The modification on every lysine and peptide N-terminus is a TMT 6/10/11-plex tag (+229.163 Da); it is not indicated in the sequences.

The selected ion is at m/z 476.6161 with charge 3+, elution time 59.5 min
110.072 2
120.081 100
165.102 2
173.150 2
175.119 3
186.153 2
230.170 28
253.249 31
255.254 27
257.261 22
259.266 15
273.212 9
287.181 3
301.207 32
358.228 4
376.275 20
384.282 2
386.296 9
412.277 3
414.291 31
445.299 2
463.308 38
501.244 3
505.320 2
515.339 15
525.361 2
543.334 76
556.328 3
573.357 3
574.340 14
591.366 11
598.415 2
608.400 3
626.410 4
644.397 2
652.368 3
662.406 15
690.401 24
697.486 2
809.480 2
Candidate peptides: {"AIEFFQSK": 0.99}
Modifications: only the fixed ones | Calculated monoisotopic mass: 1426.8226 Da | Error: +2.7 ppm | Matched intensity: 75% | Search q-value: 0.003 | Protein match: Chalcone-flavonone isomerase family protein (KIW84_052157, A0A9D5AEJ6)
Matched peaks: Imm-F at 120.081, b(3) at 543.334, y(2) at 463.308, b(1) at 301.207, b(2) at 414.291, tag ion at 230.170, b(4) at 690.401, y(1) at 376.275, a(3) at 515.339, a(4) at 662.406, y(3)-NH3 at 574.340, y(3) at 591.366, a(1) at 273.212, a(2) at 386.296, y(3)-H2O at 573.357, y(3)-H2O^2 at 287.181, y(2)-H2O at 445.299

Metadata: Sample source (organism): Lathyrus oleraceus subsp. oleraceus. The sample: material: seed protein isolate. The enzyme used for digestion was trypsin. The peptides were measured on Q Exactive.